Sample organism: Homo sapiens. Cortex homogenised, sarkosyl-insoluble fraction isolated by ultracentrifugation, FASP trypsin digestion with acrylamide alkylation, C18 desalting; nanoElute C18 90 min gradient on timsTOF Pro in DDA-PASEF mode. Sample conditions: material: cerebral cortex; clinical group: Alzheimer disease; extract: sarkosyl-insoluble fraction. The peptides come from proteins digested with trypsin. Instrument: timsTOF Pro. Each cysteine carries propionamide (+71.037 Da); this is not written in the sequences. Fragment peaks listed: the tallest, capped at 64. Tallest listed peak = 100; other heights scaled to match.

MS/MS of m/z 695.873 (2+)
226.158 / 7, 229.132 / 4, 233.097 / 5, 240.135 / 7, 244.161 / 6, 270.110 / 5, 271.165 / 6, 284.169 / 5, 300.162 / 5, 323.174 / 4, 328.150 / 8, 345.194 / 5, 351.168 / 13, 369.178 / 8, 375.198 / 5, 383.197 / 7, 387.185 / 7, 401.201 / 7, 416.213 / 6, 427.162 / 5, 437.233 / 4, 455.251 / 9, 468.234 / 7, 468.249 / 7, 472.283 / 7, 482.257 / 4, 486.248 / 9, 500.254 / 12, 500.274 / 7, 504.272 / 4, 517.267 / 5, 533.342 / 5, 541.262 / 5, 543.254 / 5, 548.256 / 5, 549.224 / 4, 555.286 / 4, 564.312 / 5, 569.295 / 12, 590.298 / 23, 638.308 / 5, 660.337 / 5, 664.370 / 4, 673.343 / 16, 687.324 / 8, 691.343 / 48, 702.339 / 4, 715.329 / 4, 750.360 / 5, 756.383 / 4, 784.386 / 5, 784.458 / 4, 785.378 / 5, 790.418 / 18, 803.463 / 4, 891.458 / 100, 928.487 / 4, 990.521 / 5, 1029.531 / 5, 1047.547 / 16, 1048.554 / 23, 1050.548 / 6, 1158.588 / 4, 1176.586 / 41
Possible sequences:
1. TIEGVTVTSQMPK: 0.99
Modifications: none
Chemical formula: C59H103N15O21S
Theoretical neutral mass: 1389.7174 Da
Backbone bonds with an ion: 8 of 12
Protein match: AP-3 complex subunit mu-2 (AP3M2, P53677)
Location: 304-316
Measured neutral mass: 1389.731 Da
Explained peaks: 244.161 y2+ | 590.298 y5+ | 691.343 y6+ | 790.418 y7+ | 891.458 y8+ | 990.521 y9+ | 1047.547 y10+ | 1176.586 y11+ | 401.201 b4+ | 500.274 b5+ | 673.343 y6-H2O+ | 437.233 y8-H2O++ | 1029.531 y10-H2O+ | 1158.588 y11-H2O+ | 383.197 b4-H2O+ | 482.257 b5-H2O+ | 387.185 int(EGVT) | 416.213 int(VTSQ)